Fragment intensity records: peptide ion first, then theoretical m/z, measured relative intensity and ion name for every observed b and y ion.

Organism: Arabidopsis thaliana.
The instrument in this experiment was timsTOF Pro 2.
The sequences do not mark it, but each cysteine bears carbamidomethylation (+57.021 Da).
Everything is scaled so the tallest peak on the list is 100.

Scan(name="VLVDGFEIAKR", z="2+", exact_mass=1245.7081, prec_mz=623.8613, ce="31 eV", mzs=np.array([213.16, 487.34, 616.38, 763.45, 820.47, 935.49, 1034.56, 1147.65]), intensities=np.array([83, 65, 54, 58, 88, 82, 100, 51]), label=["b2", "y4", "y5", "y6", "y7", "y8", "y9", "y10"])

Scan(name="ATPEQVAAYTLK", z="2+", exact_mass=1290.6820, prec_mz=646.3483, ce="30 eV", mzs=np.array([399.19, 595.34, 626.31, 666.38, 765.45, 893.51, 1022.55, 1119.60]), intensities=np.array([100, 99, 82, 61, 92, 59, 73, 45]), label=["b4", "y5", "b6", "y6", "y7", "y8", "y9", "y10"])

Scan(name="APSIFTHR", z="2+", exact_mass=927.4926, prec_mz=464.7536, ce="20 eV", mzs=np.array([312.18, 413.23, 560.29, 673.38, 760.41, 857.46]), intensities=np.array([100, 62, 93, 75, 75, 66]), label=["y2", "y3", "y4", "y5", "y6", "y7"])

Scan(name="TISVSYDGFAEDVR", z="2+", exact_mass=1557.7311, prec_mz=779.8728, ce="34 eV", mzs=np.array([389.21, 518.26, 736.36, 766.36, 793.38, 908.41, 1071.47, 1158.51, 1344.61]), intensities=np.array([100, 71, 48, 42, 43, 72, 47, 84, 59]), label=["y3", "y4", "y6", "b7", "y7", "y8", "y9", "y10", "y12"])

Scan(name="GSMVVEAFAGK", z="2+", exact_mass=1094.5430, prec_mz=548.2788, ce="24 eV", mzs=np.array([375.17, 422.24, 493.28, 622.32, 721.39, 820.46]), intensities=np.array([80, 41, 88, 100, 66, 61]), label=["b4", "y4", "y5", "y6", "y7", "y8"])

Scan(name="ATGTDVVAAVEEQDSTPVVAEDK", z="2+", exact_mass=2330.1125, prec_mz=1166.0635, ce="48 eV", mzs=np.array([391.18, 446.19, 462.22, 561.29, 644.33, 660.36, 715.36, 757.41, 786.40, 858.46, 885.47, 945.49, 1014.51, 1060.52, 1446.66, 1473.67, 1545.73, 1616.77, 1687.80]), intensities=np.array([78, 62, 67, 35, 42, 60, 100, 65, 76, 25, 7, 49, 42, 58, 35, 39, 40, 25, 58]), label=["y3", "b5", "y4", "y5", "b7", "y6", "b8", "y7", "b9", "y8", "b10", "y9", "b11", "y10", "y13", "b15", "y14", "y15", "y16"])